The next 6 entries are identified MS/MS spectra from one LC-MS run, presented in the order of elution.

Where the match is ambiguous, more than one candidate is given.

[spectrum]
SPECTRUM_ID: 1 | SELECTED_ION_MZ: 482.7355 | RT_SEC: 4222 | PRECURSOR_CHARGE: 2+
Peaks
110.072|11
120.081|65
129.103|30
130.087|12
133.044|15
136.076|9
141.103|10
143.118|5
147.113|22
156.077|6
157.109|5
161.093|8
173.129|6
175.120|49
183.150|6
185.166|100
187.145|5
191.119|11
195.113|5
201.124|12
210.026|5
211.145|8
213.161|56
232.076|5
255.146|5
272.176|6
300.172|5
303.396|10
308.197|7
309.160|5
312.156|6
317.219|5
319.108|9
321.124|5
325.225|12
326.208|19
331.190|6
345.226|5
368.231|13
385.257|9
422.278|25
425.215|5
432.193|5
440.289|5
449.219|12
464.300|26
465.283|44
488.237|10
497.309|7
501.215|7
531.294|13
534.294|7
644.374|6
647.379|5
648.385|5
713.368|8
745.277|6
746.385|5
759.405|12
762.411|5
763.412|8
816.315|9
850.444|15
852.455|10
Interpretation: VILGGGM[Oxidation]C[Carbamidomethyl]AA (firm)
Mods: oxidation on M7 and carbamidomethylation on C8
Precursor error: +4.8 ppm
Measured neutral mass: 963.456 Da
Ions assigned:
161.093 y2+
321.124 y3+
213.161 b2+
440.289 b5+
497.309 b6+
422.278 b5-H2O+
185.166 a2+
319.108 int. GGGM[Oxidation]
133.044 imm C(cam)

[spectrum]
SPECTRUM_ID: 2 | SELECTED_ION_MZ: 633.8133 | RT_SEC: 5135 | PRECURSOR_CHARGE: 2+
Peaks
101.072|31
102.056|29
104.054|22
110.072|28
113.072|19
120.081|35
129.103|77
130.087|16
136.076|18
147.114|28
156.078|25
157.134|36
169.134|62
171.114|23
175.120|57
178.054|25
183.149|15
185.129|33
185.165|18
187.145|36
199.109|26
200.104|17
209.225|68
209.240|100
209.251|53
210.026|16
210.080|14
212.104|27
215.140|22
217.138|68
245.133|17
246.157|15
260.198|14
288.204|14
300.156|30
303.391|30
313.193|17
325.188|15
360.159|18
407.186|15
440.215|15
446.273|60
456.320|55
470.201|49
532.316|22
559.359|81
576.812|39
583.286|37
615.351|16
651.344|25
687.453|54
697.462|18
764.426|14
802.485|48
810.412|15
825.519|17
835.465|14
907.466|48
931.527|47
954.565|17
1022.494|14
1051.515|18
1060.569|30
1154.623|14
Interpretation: IMDPNIIGQEH (good)
Mods: none
Precursor error: +3.6 ppm
Measured neutral mass: 1265.612 Da
Ions assigned:
156.078 y1+
470.201 y4+
583.286 y5+
810.412 y7+
907.466 y8+
1022.494 y9+
245.133 b2+
360.159 b3+
217.138 a2+
101.072 imm Q
102.056 imm E
104.054 imm M
110.072 imm H

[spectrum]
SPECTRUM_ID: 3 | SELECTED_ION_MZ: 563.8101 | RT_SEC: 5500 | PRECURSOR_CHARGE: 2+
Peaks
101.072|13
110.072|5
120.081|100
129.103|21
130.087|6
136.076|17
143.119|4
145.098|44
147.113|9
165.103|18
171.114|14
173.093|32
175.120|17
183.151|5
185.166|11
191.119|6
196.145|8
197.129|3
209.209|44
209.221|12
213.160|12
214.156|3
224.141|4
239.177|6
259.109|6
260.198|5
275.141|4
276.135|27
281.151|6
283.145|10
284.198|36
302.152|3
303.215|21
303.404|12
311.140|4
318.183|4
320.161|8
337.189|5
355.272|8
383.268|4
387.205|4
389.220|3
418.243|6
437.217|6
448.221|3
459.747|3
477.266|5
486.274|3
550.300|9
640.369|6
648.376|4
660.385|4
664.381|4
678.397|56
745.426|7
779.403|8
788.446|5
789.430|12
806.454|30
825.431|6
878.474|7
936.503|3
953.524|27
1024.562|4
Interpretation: TAFQLFDRK at M+1 (firm)
Mods: none
Measured neutral mass: 1125.606 Da (M+1 peak)
Ions assigned:
147.113 y1+
303.215 y2+
418.243 y3+
678.397 y5+
806.454 y6+
953.524 y7+
477.266 y7++
1024.562 y8+
173.093 b2+
320.161 b3+
448.221 b4+
129.103 y1-H2O+
130.087 y1-NH3+
660.385 y5-H2O+
788.446 y6-H2O+
789.430 y6-NH3+
936.503 y7-NH3+
302.152 b3-H2O+
145.098 a2+
276.135 int. FQ
389.220 int. FQL
101.072 imm Q
120.081 imm F

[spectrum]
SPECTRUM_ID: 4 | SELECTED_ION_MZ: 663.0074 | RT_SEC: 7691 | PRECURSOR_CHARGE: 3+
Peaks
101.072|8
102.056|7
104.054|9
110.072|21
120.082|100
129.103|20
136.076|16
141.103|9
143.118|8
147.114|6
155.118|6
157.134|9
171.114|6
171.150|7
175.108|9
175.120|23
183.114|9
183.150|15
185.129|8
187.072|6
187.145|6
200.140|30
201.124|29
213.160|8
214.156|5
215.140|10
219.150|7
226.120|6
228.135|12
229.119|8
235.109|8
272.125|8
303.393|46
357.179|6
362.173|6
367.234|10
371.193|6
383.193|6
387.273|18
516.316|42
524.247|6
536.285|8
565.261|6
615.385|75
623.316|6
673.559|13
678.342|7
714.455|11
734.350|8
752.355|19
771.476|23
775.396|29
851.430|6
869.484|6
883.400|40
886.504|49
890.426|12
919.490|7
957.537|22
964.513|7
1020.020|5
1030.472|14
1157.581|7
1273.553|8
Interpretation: DLGIHSEMFAN[Deamidated]GVVELVR (firm)
Mods: deamidation on N11
Precursor error: +6.2 ppm
Measured neutral mass: 1986.000 Da
Ions assigned:
175.120 y1+
387.273 y3+
516.316 y4+
615.385 y5+
714.455 y6+
771.476 y7+
886.504 y8+
957.537 y9+
851.430 y15++
229.119 b2+
536.285 b5+
623.316 b6+
752.355 b7+
883.400 b8+
1030.472 b9+
1273.553 b12+
869.484 y8-NH3+
734.350 b7-H2O+
201.124 a2+
143.118 int. LG-CO
171.114 int. LG
187.072 int. AN[Deamidated]
213.160 int. LV
272.125 int. N[Deamidated]GV
371.193 int. N[Deamidated]GVV
102.056 imm E
104.054 imm M
110.072 imm H
120.082 imm F

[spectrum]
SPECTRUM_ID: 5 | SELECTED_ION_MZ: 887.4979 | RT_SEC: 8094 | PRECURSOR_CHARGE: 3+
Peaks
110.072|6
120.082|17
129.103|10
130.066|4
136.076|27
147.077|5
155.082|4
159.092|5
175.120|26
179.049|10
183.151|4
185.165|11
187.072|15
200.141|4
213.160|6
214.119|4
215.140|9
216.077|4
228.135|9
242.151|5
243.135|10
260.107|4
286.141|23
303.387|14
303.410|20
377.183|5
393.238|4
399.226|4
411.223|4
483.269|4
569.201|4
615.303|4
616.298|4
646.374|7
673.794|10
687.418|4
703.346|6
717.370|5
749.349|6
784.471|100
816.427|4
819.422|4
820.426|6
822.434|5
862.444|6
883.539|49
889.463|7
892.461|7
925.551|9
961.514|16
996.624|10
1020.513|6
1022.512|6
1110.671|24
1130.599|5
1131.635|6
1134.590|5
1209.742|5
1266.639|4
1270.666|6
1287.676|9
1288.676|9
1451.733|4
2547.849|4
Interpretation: DAVLSGYRVPAGTYVNIVPLNALTR at M+1 (firm)
Mods: none
Measured neutral mass: 2659.472 Da (M+1 peak)
Ions assigned:
175.120 y1+
687.418 y6+
784.471 y7+
883.539 y8+
996.624 y9+
1110.671 y10+
1209.742 y11+
187.072 b2+
286.141 b3+
399.226 b4+
862.444 b8+
961.514 b9+
1287.676 b13+
185.165 int. VL-CO
200.141 int. NI-CO
213.160 int. VL
214.119 int. VN
215.140 int. LT
228.135 int. NI
377.183 int. YVN
136.076 imm Y
1288.676 b13+ M+1

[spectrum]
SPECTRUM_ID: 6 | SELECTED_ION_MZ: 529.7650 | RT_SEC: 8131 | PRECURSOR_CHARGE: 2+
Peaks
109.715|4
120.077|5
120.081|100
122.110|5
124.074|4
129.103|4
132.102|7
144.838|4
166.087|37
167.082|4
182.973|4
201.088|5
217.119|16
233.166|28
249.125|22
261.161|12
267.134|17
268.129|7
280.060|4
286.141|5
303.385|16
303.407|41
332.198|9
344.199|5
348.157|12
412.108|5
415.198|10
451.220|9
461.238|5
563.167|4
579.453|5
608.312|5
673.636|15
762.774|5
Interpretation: LFAEFPSTF (firm)
Mods: none
Precursor error: +3.2 ppm
Measured neutral mass: 1057.515 Da
Ions assigned:
166.087 y1+
267.134 y2+
451.220 y4+
261.161 b2+
332.198 b3+
461.238 b4+
608.312 b5+
249.125 y2-H2O+
233.166 a2+
201.088 int. AE
268.129 int. PST-H2O
286.141 int. PST
348.157 int. FAE
120.081 imm F

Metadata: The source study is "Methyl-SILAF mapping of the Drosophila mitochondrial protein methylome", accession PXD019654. Origin (species): Drosophila melanogaster. Proteolysis was carried out with trypsin. How were the ions fragmented? By HCD.